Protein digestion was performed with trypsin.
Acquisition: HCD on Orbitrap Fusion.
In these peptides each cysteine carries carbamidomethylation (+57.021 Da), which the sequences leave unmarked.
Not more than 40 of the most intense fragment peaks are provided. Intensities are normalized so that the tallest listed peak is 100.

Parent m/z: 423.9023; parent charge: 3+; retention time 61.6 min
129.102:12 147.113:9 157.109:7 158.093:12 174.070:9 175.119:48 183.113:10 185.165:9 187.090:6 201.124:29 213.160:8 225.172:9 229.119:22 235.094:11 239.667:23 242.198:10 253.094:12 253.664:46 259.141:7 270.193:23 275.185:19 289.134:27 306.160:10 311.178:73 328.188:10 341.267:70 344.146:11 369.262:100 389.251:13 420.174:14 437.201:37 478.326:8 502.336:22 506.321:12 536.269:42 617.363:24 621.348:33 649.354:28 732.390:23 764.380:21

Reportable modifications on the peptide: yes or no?
No, none to report.

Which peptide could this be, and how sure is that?
RLVHDLVMMR (0.99)

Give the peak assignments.
y1-H2O at 157.109, y1-NH3 at 158.093, y1 at 175.119, LV-CO internal at 185.165, DL-CO internal at 201.124, LV internal at 213.160, DL internal at 229.119, a2 at 242.198, HD internal at 253.094, b4++ at 253.664, b2 at 270.193, y2-NH3 at 289.134, y2 at 306.160, b5++ at 311.178, DLV internal at 328.188, a3 at 341.267, b3 at 369.262, y3-NH3 at 420.174, y3 at 437.201, a4 at 478.326, b4 at 506.321, y4 at 536.269, b5 at 621.348, y5 at 649.354, y6 at 764.380